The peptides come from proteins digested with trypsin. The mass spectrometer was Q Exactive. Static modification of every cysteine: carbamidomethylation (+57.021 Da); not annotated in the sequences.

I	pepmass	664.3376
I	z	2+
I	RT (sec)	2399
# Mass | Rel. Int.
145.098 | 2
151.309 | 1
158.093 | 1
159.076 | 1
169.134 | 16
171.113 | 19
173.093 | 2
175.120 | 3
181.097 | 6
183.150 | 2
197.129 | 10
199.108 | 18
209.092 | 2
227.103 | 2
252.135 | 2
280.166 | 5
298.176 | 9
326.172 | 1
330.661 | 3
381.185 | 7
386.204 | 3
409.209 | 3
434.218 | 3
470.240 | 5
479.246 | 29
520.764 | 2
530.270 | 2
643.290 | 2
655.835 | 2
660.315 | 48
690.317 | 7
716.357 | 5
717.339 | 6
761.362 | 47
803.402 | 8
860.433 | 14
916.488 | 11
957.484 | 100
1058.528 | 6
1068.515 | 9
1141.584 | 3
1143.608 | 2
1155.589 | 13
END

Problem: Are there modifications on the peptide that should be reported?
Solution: Modifications to report: none.

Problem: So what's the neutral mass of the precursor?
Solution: 1326.661 Da. Working: subtract the proton mass 1.00728 from the m/z, then multiply by 2.

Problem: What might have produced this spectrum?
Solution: ATPTPVTPEMQR (confident)

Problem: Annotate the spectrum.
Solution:
m/z 145.10: a2
m/z 158.09: y1-NH3
m/z 169.13: PV-CO internal
m/z 171.11: TP-CO internal
m/z 173.09: b2
m/z 175.12: y1
m/z 181.10: TP-H2O internal
m/z 197.13: PV internal
m/z 199.11: TP internal
m/z 209.09: PE-H2O internal
m/z 227.10: PE internal
m/z 252.14: b3-H2O
m/z 280.17: TPV-H2O internal
m/z 298.18: TPV internal
m/z 381.19: y6++
m/z 434.22: y3
m/z 470.24: y8-H2O++
m/z 479.25: y8++
m/z 520.76: y9-H2O++
m/z 643.29: y5-NH3
m/z 660.32: y5
m/z 761.36: y6
m/z 860.43: y7
m/z 957.48: y8
m/z 1058.53: y9
m/z 1155.59: y10

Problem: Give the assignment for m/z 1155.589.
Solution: At m/z 1155.589: y10, corresponding to the last 10 residues (PTPVTPEMQR), charge 1+.

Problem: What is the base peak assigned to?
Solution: The ion at m/z 957.484 is y8, corresponding to the last 8 residues (PVTPEMQR), charge 1+.